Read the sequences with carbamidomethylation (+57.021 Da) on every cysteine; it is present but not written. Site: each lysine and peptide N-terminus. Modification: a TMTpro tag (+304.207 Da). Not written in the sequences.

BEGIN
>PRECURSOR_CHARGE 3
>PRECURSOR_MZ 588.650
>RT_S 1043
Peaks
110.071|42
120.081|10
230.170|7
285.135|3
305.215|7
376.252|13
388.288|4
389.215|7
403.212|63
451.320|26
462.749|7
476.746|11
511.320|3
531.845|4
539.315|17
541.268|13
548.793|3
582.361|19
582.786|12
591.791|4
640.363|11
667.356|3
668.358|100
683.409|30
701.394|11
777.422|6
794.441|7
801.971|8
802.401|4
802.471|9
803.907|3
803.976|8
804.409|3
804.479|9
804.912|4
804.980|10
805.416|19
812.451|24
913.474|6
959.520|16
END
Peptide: AYEHFETMK 0.99
Modifications: only the fixed ones
Molecular formula: C68[13C]14H124N14[15N]4O22S
Calculated monoisotopic mass: 1762.9209 Da
Cleavages seen: 8 of 8
Species: Mus musculus
Observed mass: 1762.928 Da
Order not shown by the fragments: none
Ion assignments:
b3 668.358
b4 2+ 403.212
imm. H 110.071
y3 683.409
y1 451.320
y4 812.451
y2 582.361
b4 805.416
b2 539.315
y5 959.520
b1 376.252
b6 2+ 541.268
b7-H2O 2+ 582.786
a3 640.363
b5 2+ 476.746
imm. F 120.081
tag ion 305.215
y4-H2O 794.441
a4 777.422
b7 2+ 591.791
y6 2+ 548.793
internal HF 285.135
a2 511.320

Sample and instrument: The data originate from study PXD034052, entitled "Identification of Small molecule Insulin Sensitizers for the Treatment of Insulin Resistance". Sample source (organism): Mus musculus. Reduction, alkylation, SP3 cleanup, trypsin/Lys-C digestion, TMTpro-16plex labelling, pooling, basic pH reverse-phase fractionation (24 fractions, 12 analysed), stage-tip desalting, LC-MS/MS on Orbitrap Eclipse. The sample: multiplex: pooled TMTpro-16plex channels of mixed experimental conditions. Proteolysis: trypsin. MS/MS on Orbitrap Eclipse, fragmentation by HCD.